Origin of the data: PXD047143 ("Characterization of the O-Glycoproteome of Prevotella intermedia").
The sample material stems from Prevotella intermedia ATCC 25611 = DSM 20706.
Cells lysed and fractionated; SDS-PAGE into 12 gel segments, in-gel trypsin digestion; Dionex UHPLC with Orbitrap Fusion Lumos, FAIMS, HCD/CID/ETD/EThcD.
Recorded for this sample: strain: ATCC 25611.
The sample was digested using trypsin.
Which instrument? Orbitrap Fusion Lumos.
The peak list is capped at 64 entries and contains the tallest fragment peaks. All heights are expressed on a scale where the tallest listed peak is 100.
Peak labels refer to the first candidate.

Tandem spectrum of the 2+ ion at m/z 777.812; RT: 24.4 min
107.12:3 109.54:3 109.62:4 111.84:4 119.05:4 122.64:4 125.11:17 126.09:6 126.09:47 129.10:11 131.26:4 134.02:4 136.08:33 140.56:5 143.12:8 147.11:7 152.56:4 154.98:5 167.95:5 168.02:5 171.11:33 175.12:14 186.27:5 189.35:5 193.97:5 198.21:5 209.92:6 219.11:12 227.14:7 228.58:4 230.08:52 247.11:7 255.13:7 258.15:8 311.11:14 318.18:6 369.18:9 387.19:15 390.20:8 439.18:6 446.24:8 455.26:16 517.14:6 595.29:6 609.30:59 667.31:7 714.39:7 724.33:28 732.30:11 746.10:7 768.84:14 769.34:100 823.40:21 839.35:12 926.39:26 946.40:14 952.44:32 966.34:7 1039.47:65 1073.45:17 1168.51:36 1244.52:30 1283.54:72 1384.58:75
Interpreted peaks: y_1-H2O (129.10) | Imm-Y (136.08) | y_1 (147.11) | b_2-CH4SO (247.11) | y_2-H2O (258.15) | b_2 (311.11) | y_3 (390.20) | y_5 (667.31) | y_7 (839.35) | y_8 (926.39) | y_9 (1073.45) | y_11 (1244.52)
Match: YM(+15.99)GNFSGDNYNEK
Confidence: strong
PTMs: oxidation on M2
Formula: C66H91N17O25S
Intensity explained: 16%
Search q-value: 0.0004
Neutral mass: 1553.609 Da